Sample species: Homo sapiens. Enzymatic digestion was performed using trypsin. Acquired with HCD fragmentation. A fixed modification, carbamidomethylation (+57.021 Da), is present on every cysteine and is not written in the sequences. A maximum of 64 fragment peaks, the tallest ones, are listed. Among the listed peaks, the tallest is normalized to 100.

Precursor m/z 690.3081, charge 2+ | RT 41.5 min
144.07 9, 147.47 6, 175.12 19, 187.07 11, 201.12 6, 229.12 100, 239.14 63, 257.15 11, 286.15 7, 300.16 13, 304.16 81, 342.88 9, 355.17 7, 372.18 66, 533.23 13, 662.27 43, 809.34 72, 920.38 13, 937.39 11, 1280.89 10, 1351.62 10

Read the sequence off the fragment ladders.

For the precursor at m/z 690.3081 in charge state 2+, the neutral mass is 1378.602 Da.

Take water plus a proton (19.018) as the start and read the y series from the C-terminus:
y1 175.12: +156.10 = R
y2 304.16: +129.04 = E
y4 533.23: +229.07 = perhaps D + N (order unknown)
y5 662.27: +129.04 = E
y6 809.34: +147.07 = F
y7 937.39: +128.05 = Q
Interval from the last y ion to the full peptide (MH+): 442.22 = an open gap

b series (read from the N-terminus; start 1.007, a proton):
b1 144.07: +143.06 = T with the terminal +42.01
b2 257.15: +113.08 = L/I
b3 372.18: +115.03 = D

Joining the ladders at b 372.18 and y 937.39: 71.05 = A

Result: (+42.01)-TLDAQFE[229.07]ER, incomplete where a mass is shown. L = Leu or Ile.

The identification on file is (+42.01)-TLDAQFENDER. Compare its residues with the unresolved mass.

The gap of 229.07 is ND, calculated 229.070.
Total: 1378.600 Da calculated, 1378.602 Da from the precursor.

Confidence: secure, 99%
Peak identities: 175.12 y(1); 304.16 y(2); 533.23 y(4); 662.27 y(5); 809.34 y(6); 937.39 y(7); 144.07 b(1); 257.15 b(2); 372.18 b(3); 286.15 y(2)-H2O; 920.38 y(7)-NH3; 239.14 b(2)-H2O; 187.07 int DA; 201.12 int LD-CO; 229.12 int LD; 300.16 int LDA